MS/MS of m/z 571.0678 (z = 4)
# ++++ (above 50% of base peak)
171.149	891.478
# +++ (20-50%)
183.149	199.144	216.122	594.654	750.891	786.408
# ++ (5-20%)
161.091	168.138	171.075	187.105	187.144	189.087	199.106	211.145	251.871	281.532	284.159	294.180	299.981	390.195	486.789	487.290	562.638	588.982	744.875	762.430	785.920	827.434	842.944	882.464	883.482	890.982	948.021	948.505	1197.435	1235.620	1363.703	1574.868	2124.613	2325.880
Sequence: VVSTLPIAHQDWLRGKE[Carbamidomethyl]FK, unlikely; VVSTLPIAHQD[Carbamidomethyl]WLRGKEFK, unlikely; VVSTLPIAHQDWLRGK[Carbamidomethyl]EFK, unlikely
Annotated peaks (best match):
* 161.091 = ST-CO internal
* 171.075 = ST-H2O internal
* 171.149 = a2
* 183.149 = LP-CO internal
* 189.087 = ST internal
* 199.144 = b2
* 211.145 = LP internal
* 294.180 = y2
* 594.654 = y14 3+
* 750.891 = y11 2+
* 786.408 = y12 2+
* 842.944 = y13 2+
* 882.464 = y14-H2O 2+
* 891.478 = y14 2+
* 948.021 = y15 2+
* 1363.703 = y10

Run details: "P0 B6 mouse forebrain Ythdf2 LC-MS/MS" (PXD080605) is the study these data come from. Forebrain lysate co-immunoprecipitated with Ythdf2 antibody or IgG on Protein A/G Dynabeads; SDS-PAGE, in-gel reduction, alkylation and trypsin/Lys-C digestion; C18 cleanup; nanoLC (PepMap C18, 50 cm) on a Q Exactive Plus. The sample: organism: Mus musculus; strain: C57BL/6; material: forebrain; time: postnatal day 0; genotype: wild type; treatment: IgG control pull-down; extract: co-immunoprecipitation, in-gel digest. Enzyme: trypsin. Instrument: Q Exactive Plus (fragmentation by HCD).